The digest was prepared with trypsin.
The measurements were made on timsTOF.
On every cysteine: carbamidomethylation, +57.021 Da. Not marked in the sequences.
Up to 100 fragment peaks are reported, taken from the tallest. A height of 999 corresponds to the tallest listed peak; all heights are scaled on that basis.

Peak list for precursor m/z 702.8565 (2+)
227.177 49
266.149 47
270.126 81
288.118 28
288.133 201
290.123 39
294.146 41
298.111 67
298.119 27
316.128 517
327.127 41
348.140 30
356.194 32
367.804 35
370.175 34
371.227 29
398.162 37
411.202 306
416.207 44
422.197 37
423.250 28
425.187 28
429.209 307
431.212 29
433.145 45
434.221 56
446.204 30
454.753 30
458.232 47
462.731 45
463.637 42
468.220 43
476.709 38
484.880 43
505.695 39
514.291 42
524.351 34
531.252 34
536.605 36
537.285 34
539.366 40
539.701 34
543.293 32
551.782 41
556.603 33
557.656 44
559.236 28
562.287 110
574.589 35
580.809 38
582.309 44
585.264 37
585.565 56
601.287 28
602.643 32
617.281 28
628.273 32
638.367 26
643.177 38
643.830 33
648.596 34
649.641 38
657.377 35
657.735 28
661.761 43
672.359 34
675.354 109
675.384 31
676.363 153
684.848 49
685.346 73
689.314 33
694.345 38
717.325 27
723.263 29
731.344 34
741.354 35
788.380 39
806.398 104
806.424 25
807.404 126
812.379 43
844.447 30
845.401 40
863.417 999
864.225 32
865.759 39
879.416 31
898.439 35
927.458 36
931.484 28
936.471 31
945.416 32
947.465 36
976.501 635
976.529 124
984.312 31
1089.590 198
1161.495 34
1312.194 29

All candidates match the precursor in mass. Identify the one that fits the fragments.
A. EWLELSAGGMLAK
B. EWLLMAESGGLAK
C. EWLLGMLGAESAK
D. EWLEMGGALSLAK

C = EWLLGMLGAESAK.

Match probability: 0.99
Peak identities: 434.221 is y4 | 562.287 is y6 | 675.354 is y7 | 806.398 is y8 | 863.417 is y9 | 976.501 is y10 | 1089.590 is y11 | 316.128 is b2 | 429.209 is b3 | 416.207 is y4-H2O | 788.380 is y8-H2O | 845.401 is y9-H2O | 298.119 is b2-H2O | 411.202 is b3-H2O | 288.133 is a2 | 694.345 is parent-NH3^2+ | 288.118 is int(AES)